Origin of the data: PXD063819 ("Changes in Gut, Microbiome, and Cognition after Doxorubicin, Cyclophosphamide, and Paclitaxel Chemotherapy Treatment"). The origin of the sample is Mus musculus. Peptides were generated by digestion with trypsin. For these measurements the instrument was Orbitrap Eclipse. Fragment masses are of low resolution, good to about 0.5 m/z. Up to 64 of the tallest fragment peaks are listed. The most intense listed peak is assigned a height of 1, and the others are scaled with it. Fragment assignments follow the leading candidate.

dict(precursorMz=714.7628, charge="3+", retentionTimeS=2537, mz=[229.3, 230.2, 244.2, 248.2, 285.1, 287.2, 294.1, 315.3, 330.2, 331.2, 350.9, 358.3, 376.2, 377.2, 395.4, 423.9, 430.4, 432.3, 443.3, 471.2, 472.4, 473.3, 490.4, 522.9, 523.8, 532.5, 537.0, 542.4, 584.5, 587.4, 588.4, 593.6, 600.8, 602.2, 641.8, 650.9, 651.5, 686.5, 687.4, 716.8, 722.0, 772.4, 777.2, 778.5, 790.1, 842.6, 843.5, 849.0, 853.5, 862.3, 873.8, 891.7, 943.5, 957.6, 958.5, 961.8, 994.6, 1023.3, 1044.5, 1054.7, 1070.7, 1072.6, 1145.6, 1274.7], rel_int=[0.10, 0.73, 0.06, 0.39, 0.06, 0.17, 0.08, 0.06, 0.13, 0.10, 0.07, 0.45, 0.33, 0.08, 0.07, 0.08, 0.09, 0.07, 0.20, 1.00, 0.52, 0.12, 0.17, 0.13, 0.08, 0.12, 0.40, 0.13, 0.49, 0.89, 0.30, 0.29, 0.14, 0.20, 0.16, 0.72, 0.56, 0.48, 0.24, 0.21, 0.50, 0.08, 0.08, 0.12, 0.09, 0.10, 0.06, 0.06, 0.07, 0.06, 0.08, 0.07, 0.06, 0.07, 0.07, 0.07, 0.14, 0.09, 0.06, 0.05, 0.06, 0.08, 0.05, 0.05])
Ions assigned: 376.2 y1; 490.4 y2; 842.6 y6; 957.6 y7; 1070.7 y8; 600.8 y9++; 943.5 b4; 1072.6 b5; 537.0 b5++; 593.6 b6++; 650.9 b7++; 686.5 b8++; 358.3 y1-H2O; 1054.7 b5-H2O; 584.5 b6-H2O++; 641.8 b7-H2O++; 587.4 y3 or b1; 722.0 y11++ or b9++; 778.5 y12++ or b10++; 377.2 y1 isotope; 843.5 y6 isotope
Peptide: [TMT6plex]-K[TMT6plex]LQDEIDAALPNK[TMT6plex] (95%) or [TMT6plex]-K[TMT6plex]QLDEIDAALPNK[TMT6plex] (5%)
Monoisotopic mass: 2141.2665 Da; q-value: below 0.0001; Source protein: Cytochrome P450 3A13 (Cyp3a13, Q64464); Residues: 330-342; Taxon: Mus musculus; Precursor neutral mass: 2141.267 Da; Order not shown by the fragments: K1-D4, A9-P11